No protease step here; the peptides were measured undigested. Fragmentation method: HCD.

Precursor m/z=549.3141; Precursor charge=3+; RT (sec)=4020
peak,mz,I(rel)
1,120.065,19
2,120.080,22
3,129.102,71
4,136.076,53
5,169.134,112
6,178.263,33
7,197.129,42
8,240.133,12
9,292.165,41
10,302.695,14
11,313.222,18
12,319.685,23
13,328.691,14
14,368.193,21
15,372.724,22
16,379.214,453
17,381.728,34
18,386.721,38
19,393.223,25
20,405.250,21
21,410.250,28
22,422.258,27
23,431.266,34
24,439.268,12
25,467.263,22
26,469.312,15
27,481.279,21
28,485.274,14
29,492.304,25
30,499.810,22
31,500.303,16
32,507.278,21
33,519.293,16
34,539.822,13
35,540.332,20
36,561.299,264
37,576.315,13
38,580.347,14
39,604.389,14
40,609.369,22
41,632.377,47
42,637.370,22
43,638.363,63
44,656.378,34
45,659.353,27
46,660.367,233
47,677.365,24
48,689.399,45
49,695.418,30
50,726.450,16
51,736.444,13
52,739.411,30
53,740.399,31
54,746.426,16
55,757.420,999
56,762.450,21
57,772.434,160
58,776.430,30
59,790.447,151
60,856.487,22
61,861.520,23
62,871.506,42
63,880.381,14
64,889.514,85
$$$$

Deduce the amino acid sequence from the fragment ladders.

Precursor m/z 549.3141, charge 3+, neutral mass 1644.920 Da.

y ladder, read from the C-terminal end, beginning with water plus a proton (19.018):
y1 120.065: +101.047 = T
y 561.299: +441.234 = unidentified residues
y 660.367: +99.068 = V
y 757.420: +97.053 = P
y 856.487: +99.067 = V
From the last y ion to the whole peptide (MH+): 789.44 = unidentified residues

Start at 1.007 (a proton) and follow the b series from the N-terminus:
b2 292.165: +291.158 = a gap that fits K + Y (order open)
b3 405.250: +113.085 = L/I
b 519.293: +114.043 = perhaps N, or G + G
b 632.377: +113.084 = L/I
b 689.399: +57.022 = G
b 790.447: +101.048 = T
b 889.514: +99.067 = V

Reading, N- to C-terminus: [gap 291.158]L[gap 114.043]LGTVPV[gap 441.234]T (unresolved stretches are given as masses). L is written for L/I.

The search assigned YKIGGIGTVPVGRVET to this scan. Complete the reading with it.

291.158 Da is YK, whose residues add up to 291.158.
114.043 Da is GG, whose residues add up to 114.043.
441.234 Da is GRVE, whose residues add up to 441.234.
The whole peptide comes to 1644.920 Da, against 1644.920 measured.

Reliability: 0.99
Marked peaks: 757.420 y7; 379.214 y7++; 561.299 y5; 660.367 y6; 772.434 b8-H2O; 790.447 b8; 169.134 int. VP-CO; 889.514 b9; 638.363 int. PVGRVE; 136.076 Y immonium; 632.377 b6; 689.399 b7; 871.506 b9-H2O; 197.129 int. VP; 292.165 b2; 386.721 b8-H2O++; 740.399 y7-NH3; 739.411 y7-H2O; 410.250 int. PVGR; 861.520 a9; 856.487 y8; 405.250 b3; 762.450 a8; 120.065 y1; 519.293 b5; 485.274 b10-NH3++